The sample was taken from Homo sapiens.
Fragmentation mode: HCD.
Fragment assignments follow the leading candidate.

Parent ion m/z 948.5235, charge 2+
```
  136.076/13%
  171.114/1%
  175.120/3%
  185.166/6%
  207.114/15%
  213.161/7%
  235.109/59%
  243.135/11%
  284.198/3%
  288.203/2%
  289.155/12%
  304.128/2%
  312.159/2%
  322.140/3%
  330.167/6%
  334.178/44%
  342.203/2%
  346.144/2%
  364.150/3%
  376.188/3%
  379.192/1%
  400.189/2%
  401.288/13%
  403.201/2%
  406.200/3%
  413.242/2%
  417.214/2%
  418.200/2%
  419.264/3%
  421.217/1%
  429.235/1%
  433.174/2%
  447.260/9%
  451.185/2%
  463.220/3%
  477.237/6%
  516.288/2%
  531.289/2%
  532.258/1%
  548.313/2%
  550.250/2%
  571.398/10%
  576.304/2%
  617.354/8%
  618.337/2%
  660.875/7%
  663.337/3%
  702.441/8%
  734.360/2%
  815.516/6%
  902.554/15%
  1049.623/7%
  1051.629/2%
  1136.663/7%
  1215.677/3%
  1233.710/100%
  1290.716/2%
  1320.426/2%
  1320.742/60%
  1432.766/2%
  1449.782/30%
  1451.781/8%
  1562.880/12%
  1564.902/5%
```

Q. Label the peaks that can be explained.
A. y_1 at 175.120, y_2 at 288.203, y_3 at 401.288, y_5 at 571.398, y_6 at 702.441, y_7 at 815.516, y_8 at 902.554, y_9 at 1049.623, y_10 at 1136.663, y_11 at 1233.710, y_11^2+ at 617.354, y_12 at 1320.742, y_12^2+ at 660.875, y_13 at 1449.782, y_14 at 1562.880, b_2 at 235.109, b_3 at 334.178, b_4 at 447.260, b_5 at 576.304, b_6 at 663.337, y_13-NH3 at 1432.766, a_2 at 207.114, a_4 at 419.264, a_5 at 548.313, int. AV at 171.114, int. VL-CO at 185.166, int. VL at 213.161, int. LE at 243.135, int. AVL at 284.198, int. LES-H2O at 312.159, int. SFS at 322.140, int. LES at 330.167, int. VLE at 342.203, int. AVLE at 413.242, int. VLES at 429.235, imm. Y at 136.076

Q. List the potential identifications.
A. {"YAVLESPSFSLMGILLR": "99%"}

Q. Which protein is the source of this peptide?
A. Caspase recruitment domain-containing protein 8 (CARD8, Q9Y2G2), residues 288 to 304.

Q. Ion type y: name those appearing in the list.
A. y1, y2, y3, y5, y6, y7, y8, y9, y10, y11, y12, y13 and y14.

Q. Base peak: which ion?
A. You are looking at y_11 at m/z 1233.710, which corresponds to the last 11 residues (PSFSLMGILLR), charge 1+.

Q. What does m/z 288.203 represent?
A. The signal at m/z 288.203 corresponds to y_2, namely the last 2 residues (LR), charge 1+.